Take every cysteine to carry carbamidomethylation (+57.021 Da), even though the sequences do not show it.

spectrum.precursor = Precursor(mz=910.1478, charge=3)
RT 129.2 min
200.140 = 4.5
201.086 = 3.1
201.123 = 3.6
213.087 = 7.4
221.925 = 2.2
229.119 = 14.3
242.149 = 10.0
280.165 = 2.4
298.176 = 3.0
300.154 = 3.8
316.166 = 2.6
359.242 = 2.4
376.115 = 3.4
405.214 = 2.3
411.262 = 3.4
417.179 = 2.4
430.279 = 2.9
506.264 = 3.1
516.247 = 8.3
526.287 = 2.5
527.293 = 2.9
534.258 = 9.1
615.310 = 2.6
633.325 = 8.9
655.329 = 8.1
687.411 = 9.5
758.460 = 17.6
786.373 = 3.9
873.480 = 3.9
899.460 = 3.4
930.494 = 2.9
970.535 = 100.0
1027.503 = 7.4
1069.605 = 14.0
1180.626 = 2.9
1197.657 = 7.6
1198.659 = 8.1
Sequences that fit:
1. VEASFVPTVIDEMIQVPDAGSIAAIR: 99%
Mods: none
Monoisotopic mass: 2727.4153 Da
Mass error: +2.3 ppm
Matched intensity: 90%
Bond coverage: 13 of 25
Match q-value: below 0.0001
Observed mass: 2727.422 Da
Matched peaks: 201.086 int. EA, 201.123 a2+, 213.087 int. PD, 229.119 b2+, 242.149 int. IQ, 280.165 int. VPT-H2O, 298.176 int. VPT, 300.154 b3+, 359.242 y3+, 376.115 int. DEM, 405.214 int. ASFV, 411.262 int. PTVI, 430.279 y4+, 506.264 a5+, 516.247 b5-H2O+, 526.287 int. PTVID, 534.258 b5+, 615.310 b6-H2O+, 633.325 b6+, 655.329 int. PTVIDE, 687.411 y7+, 758.460 y8+, 873.480 y9+, 930.494 b9+, 970.535 y10+, 1069.605 y11+, 1180.626 y12-NH3+, 1197.657 y12+, 1198.659 y12+ iso1

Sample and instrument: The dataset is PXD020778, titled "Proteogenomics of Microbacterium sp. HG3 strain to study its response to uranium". The sample was prepared from Microbacterium sp. Recorded for this sample: strain: HG3. enzyme=trypsin. For these measurements the instrument was Q Exactive HF.